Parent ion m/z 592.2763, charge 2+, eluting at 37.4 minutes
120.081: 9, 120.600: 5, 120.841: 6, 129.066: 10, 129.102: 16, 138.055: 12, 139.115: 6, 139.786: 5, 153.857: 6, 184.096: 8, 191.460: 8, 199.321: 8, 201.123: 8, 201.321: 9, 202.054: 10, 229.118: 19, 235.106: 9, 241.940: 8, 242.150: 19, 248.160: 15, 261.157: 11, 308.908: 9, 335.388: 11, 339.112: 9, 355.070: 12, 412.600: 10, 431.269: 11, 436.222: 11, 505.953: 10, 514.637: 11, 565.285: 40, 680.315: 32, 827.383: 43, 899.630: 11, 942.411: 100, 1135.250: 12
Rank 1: GAIDFDSTETK
Posterior probability: 99%
PTMs: none; Formula: C50H78N12O21; Explained intensity: 58%; Bonds covered: 6 of 10; Protein match: Ribonuclease R (rnr, A0A2K8UGD3); Residues: 456-466; Organism: Candidatus Thiodictyon; Observed mass: 1182.538 Da
What each peak is: {"y8+": 942.411, "y7+": 827.383, "y5+": 565.285, "y6+": 680.315, "b3+": 242.150, "internal ID": 229.118, "y1-H2O+": 129.102, "y2+": 248.160, "b2+": 129.066, "imm F": 120.081, "internal ID-CO": 201.123}

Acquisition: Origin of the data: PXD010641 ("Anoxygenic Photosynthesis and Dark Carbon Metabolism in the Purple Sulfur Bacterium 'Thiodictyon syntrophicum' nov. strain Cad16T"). The specimen is from Candidatus Thiodictyon syntrophicum str. Cad16. Experimental condition: strain: Cad16T; genome: GCA_002813775.1; material: cells from in situ dialysis bag culture; medium: autotrophic Pfennig's medium II; setting: Lake Cadagno chemocline, in situ. The proteins underwent trypsin digestion. Peptides were fragmented with HCD and the spectra were recorded on Q Exactive.